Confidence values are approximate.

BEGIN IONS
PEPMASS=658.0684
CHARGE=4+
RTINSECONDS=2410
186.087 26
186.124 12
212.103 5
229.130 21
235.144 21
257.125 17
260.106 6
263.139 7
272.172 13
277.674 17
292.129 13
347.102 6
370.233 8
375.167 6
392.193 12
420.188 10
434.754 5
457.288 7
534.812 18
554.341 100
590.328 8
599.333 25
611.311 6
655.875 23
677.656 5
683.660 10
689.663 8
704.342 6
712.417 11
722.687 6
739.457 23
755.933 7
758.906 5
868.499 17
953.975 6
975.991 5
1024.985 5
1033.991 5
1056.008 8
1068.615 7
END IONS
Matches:
1) GAGAYVC[Carbamidomethyl]GEETSLIESLEGKPGKPR, carrying an aluminium ion in place of three protons (+23.958 Da) at an undetermined site (prob. 90%)
Protein match: NADH dehydrogenase [ubiquinone] flavoprotein 1, mitochondrial (CTHT_0040970, G0SA46) | Precursor neutral mass: 2628.244 Da
Peak labels:
m/z 186.087: b3
m/z 186.124: internal-GK
m/z 229.130: a4
m/z 235.144: internal-YV-CO
m/z 257.125: b4
m/z 260.106: internal-VC[Carbamidomethyl]
m/z 263.139: internal-YV
m/z 272.172: y2
m/z 277.674: y5++
m/z 292.129: internal-GAY
m/z 370.233: y7++
m/z 392.193: a5
m/z 420.188: b5
m/z 434.754: y8++
m/z 457.288: y4
m/z 534.812: y10++
m/z 554.341: y5
m/z 590.328: y11-H2O++
m/z 599.333: y11++
m/z 655.875: y12++
m/z 704.342: y19+++
m/z 712.417: y13++
m/z 739.457: y7
m/z 755.933: y14++
m/z 868.499: y8
m/z 975.991: y18++
m/z 1056.008: y19++
m/z 1068.615: y10

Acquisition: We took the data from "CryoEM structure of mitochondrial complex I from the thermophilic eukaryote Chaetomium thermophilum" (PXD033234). Taxon: Thermochaetoides thermophila. Sample conditions: material: purified mitochondrial complex I. The protease used was trypsin. Mass spectrometer: Orbitrap Fusion Lumos. Fragmentation method: HCD.